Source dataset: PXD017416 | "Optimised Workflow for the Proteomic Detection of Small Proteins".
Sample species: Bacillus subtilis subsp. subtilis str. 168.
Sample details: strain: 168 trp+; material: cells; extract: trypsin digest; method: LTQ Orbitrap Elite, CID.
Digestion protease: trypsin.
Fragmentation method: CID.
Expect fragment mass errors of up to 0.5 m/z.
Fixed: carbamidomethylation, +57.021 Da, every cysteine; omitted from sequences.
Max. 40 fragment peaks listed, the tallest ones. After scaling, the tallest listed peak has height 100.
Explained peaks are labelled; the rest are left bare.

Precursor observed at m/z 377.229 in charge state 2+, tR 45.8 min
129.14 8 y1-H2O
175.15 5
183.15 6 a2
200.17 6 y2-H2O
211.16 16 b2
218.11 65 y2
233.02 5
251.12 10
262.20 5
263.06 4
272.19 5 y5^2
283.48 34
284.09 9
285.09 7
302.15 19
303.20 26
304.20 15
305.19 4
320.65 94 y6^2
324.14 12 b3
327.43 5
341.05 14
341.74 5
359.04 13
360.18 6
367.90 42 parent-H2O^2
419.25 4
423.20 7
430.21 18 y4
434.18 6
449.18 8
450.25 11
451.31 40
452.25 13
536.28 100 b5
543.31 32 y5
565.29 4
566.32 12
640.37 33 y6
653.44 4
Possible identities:
  LPLPDAK - 95%
Formula: C35H60N8O10
Calculated monoisotopic mass: 752.4432 Da
Matched intensity: 59%
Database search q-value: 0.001
Protein's organism: Bacillus subtilis
Stretches of unproven order: P4-D5, A6-K7